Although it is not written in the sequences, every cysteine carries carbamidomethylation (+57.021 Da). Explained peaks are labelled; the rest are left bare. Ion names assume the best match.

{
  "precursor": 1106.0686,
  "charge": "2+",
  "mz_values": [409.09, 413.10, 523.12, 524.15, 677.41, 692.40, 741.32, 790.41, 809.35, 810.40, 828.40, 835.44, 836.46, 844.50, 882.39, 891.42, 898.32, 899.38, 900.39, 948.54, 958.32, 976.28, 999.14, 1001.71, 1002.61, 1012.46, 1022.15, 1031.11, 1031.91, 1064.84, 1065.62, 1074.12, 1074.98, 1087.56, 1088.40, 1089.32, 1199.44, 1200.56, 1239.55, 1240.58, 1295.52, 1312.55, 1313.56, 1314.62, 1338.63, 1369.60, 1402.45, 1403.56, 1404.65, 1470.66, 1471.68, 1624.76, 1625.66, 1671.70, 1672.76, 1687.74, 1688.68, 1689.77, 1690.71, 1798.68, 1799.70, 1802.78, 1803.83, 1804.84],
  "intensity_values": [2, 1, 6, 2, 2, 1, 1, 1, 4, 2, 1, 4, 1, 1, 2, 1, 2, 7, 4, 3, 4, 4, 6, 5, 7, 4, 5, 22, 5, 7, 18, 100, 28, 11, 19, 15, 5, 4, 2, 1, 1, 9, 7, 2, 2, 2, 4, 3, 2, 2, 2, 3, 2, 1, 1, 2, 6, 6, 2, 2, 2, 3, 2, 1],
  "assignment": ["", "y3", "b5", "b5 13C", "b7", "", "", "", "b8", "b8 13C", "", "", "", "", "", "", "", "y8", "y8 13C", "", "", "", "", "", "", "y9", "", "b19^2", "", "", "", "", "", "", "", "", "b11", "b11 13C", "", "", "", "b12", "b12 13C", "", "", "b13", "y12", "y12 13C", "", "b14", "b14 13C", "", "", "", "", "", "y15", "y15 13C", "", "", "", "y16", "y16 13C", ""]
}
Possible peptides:
* HAAENPGK[Label:2H(4)]YNILGTNTIM[Oxidation]DK[Label:2H(4)] [very strong, 99%]
Mods: a SILAC label on K8, oxidation on M18 and a SILAC label on K20; Monoisotopic mass: 2210.1241 Da; Bonds covered: 10 of 19; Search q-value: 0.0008; Source protein: Heterogeneous nuclear ribonucleoprotein U (HNRNPU, Q00839); Organism: Homo sapiens; Neutral mass: 2210.123 Da; Stretches of unproven order: H1-E4, P6-G7, Y9-I11, N15-I17, M18-D19

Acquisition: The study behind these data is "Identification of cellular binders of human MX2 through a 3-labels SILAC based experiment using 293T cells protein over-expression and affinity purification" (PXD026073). The biological material was derived from Homo sapiens. Recorded for this sample: strain: 293T; material: cell lysate; extract: streptavidin affinity purification. Cleaved with trypsin. Acquisition instrument: LTQ Orbitrap Velos. Fragment m/z values are accurate only to about 0.5.